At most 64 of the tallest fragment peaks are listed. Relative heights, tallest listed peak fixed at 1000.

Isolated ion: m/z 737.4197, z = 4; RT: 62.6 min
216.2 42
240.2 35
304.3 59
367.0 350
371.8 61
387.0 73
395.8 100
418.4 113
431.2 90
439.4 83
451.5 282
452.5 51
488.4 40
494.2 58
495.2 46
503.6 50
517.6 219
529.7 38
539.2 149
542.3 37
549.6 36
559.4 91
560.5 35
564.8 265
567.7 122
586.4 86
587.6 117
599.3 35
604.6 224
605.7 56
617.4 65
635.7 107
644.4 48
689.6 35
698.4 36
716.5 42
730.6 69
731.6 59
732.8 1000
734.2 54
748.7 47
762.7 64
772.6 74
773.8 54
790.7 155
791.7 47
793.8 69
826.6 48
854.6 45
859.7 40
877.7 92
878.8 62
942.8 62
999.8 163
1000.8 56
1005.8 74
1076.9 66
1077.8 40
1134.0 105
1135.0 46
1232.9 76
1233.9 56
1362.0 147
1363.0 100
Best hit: (tmtpro)-IVSWSQAGVEPSVM(ox)GVGPIPAIK(tmtpro)
Assignment confidence: 0.99
Mods: a TMTpro tag on the N-terminus, oxidation on M14 and a TMTpro tag on K23
Precursor mass error: -1.6 ppm
Matched intensity: 59%
Order not fixed by the main ion series: P11-V16, P18-I19
Fragment assignments:
* 367.0 = y4 2+
* 418.4 = b1
* 439.4 = b5 2+
* 451.5 = y1
* 452.5 = y1 iso1
* 517.6 = b2
* 539.2 = b7 2+
* 564.8 = y2
* 567.7 = b8 2+
* 587.6 = b3-NH3
* 604.6 = b3
* 605.7 = b3 iso1
* 635.7 = y3
* 762.7 = a4
* 772.6 = b4-H2O
* 790.7 = b4
* 791.7 = b4 iso1
* 793.8 = y13 2+
* 859.7 = b5-H2O
* 877.7 = b5
* 878.8 = b5 iso1
* 942.8 = y6
* 999.8 = y7
* 1000.8 = y7 iso1
* 1005.8 = b6
* 1076.9 = b7
* 1077.8 = b7 iso1
* 1134.0 = b8
* 1135.0 = b8 iso1
* 1232.9 = b9
* 1233.9 = b9 iso1
* 1362.0 = b10
* 1363.0 = b10 iso1

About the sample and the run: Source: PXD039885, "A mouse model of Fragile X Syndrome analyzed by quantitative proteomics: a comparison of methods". Taxon: Mus musculus. Sample details: material: cerebellum; tmt mix: wild type and Fmr1 knockout. Digestion was done with trypsin. For these measurements the instrument was Orbitrap Eclipse and fragmentation was done by HCD. MS2 resolution: low (0.5 m/z tolerance).